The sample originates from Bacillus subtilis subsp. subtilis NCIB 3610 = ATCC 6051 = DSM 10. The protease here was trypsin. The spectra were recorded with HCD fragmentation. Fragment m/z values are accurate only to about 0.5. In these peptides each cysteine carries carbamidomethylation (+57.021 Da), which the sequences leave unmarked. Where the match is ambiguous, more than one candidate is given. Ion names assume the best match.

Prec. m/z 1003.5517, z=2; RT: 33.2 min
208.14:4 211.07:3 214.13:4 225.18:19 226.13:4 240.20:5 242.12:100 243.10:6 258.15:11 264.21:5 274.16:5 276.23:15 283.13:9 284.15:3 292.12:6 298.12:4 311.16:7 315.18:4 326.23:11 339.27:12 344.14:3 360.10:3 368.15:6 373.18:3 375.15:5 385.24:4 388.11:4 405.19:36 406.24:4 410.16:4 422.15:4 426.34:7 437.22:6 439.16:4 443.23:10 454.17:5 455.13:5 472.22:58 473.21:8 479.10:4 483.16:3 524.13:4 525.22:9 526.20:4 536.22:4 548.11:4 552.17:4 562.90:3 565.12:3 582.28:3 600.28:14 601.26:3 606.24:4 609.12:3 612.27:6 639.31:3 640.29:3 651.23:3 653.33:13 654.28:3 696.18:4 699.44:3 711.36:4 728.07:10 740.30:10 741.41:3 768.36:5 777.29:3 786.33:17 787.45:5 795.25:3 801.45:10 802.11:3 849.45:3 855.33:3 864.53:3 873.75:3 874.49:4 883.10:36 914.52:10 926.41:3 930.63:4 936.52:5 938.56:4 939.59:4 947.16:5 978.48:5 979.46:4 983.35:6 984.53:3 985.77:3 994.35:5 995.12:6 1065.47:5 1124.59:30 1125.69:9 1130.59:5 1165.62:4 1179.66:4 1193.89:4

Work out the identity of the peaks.
y(2) +EK 276.23, y(3) +V 375.15, y(4) +P 472.22, y(5) +K 600.28, y(7) +GE 786.33, y(8) +K 914.52, y(10) +PI 1124.59, y(14)++ 728.07, y(15)++ +F 801.45, y(16)++ +Y 883.10, b(2) +LQ 242.12, b(3) +Y 405.19, b(4) +F 552.17, b(9) 979.46, y(2)-H2O 258.15, y(5)-H2O 582.28, y(6)-H2O 711.36, y(7)-H2O 768.36, b(2)-NH3 225.18, b(3)-NH3 388.11, b(7)-H2O 777.29, a(2) 214.13, b(3) 13C 406.24, y(4) 13C 473.21, y(5) 13C 601.26, y(7) 13C 787.45, y(10) 13C 1125.69

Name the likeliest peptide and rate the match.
{"LQYFGSVSPIKGEKPVEK": "99%"}

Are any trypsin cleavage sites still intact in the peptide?
Cleavage was missed after K11, for a total of 1.

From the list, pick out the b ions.
b2, b3, b4 and b9.